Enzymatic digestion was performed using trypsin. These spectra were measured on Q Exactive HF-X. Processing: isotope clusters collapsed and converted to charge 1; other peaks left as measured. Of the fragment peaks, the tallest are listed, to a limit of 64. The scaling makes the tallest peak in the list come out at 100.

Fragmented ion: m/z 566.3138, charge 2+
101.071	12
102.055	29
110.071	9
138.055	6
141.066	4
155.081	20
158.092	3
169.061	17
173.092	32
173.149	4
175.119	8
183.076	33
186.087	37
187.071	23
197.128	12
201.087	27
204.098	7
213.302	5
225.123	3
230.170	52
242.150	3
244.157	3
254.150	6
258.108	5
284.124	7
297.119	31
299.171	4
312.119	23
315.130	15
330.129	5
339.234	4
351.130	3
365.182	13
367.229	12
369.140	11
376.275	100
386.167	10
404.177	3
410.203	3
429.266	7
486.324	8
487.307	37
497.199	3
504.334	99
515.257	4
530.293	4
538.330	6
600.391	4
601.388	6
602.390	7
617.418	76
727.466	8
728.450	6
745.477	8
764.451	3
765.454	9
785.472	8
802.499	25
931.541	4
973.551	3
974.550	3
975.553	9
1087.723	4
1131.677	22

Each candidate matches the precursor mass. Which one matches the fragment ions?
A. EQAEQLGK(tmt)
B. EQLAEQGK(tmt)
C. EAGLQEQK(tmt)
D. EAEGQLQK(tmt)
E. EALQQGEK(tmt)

Final answer: D, EAEGQLQK(tmt). Matched b and y ions by option: 2 for A, 2 for B, 5 for C, 8 for D and 3 for E.

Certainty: very high
Assignments:
376.275  y1 +K(tmt)
504.334  y2 +Q
617.418  y3 +L
745.477  y4 +Q
802.499  y5 +G
931.541  y6 +E
201.087  b2 +EA
330.129  b3 +E
486.324  y2-H2O
487.307  y2-NH3
600.391  y3-NH3
727.466  y4-H2O
728.450  y4-NH3
785.472  y5-NH3
183.076  b2-H2O
312.119  b3-H2O
369.140  b4-H2O
497.199  b5-H2O
102.055  a1
173.092  a2
158.092  int GQ-CO
169.061  int EG-H2O
186.087  int GQ
187.071  int EG
242.150  int QL
258.108  int AEG
297.119  int EGQ-H2O
299.171  int GQL
315.130  int EGQ
386.167  int AEGQ
101.071  imm(Q)
230.170  tag ion